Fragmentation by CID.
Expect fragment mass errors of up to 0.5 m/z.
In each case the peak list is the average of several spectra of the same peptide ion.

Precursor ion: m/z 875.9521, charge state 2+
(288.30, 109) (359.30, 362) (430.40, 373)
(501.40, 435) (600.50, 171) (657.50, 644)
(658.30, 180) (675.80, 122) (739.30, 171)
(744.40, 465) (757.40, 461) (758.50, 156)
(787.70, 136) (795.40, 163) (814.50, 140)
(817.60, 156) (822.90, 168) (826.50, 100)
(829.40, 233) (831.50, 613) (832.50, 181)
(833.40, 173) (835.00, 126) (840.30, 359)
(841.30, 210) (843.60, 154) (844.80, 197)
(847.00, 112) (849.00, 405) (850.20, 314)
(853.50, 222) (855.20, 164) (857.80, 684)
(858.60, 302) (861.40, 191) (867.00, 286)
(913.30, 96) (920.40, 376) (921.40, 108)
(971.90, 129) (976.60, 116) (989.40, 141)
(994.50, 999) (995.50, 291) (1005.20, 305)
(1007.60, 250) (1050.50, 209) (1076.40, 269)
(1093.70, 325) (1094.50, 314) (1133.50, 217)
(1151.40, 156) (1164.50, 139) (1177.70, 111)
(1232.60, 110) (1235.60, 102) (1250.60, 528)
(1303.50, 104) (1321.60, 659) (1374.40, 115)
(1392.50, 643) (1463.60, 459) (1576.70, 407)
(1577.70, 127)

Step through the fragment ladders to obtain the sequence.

Taking the precursor at m/z 875.9521 with its charge of 2+, we get a neutral mass of 1749.890 Da.

y series read C-terminus first; origin at water plus a proton (19.018):
y2 288.30: +269.28 = possibly L/I + R (order not shown)
y3 359.30: +71.00 = A
y4 430.40: +71.10 = A
y5 501.40: +71.00 = A
y6 600.50: +99.10 = V
y7 657.50: +57.00 = G
y8 744.40: +86.90 = S
y9 831.50: +87.10 = S
y10 994.50: +163.00 = Y
y11 1093.70: +99.20 = V
y12 1164.50: +70.80 = A
y13 1235.60: +71.10 = A
MH+ exceeds the last y ion by 515.30, corresponding to an unread stretch

Series: b; read from: N-terminus; start: a proton (1.007):
b? 658.30: +657.29 = an unread stretch
b? 757.40: +99.10 = V
b? 920.40: +163.00 = Y
b? 1007.60: +87.20 = S
b? 1151.40: +143.80 = possibly G + S (order not shown)
b? 1250.60: +99.20 = V
b? 1321.60: +71.00 = A
b? 1463.60: +142.00 = a gap consistent with A + A
b? 1576.70: +113.10 = L/I
Whole peptide (MH+, less water) minus the last b ion: 156.19 = R

What the steps support is (515.30 Da)AAVYSSGVAAALR; they leave the rest open. L is written for L/I.

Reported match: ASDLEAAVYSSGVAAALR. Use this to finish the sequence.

The gap of 515.30 is ASDLE, calculated 515.223.
The peptide's calculated mass is 1749.890 Da.

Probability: 0.99
Marked peaks:
- 288.30: y2
- 359.30: y3
- 430.40: y4
- 501.40: y5
- 600.50: y6
- 657.50: y7
- 744.40: y8
- 831.50: y9
- 994.50: y10
- 1093.70: y11
- 1164.50: y12
- 1235.60: y13
- 840.30: y17²⁺
- 658.30: b7
- 757.40: b8
- 920.40: b9
- 1007.60: b10
- 1151.40: b12
- 1250.60: b13
- 1321.60: b14
- 1463.60: b16
- 1576.70: b17
- 814.50: y9-NH3
- 976.60: y10-H2O
- 989.40: b10-H2O
- 1076.40: b11-H2O
- 1133.50: b12-H2O
- 1232.60: b13-H2O
- 739.30: b8-H2O or y15²⁺
- 867.00: precursor-H2O²⁺
- 758.50: b8 M+1
- 832.50: y9 M+1
- 921.40: b9 M+1
- 995.50: y10 M+1
- 1577.70: b17 M+1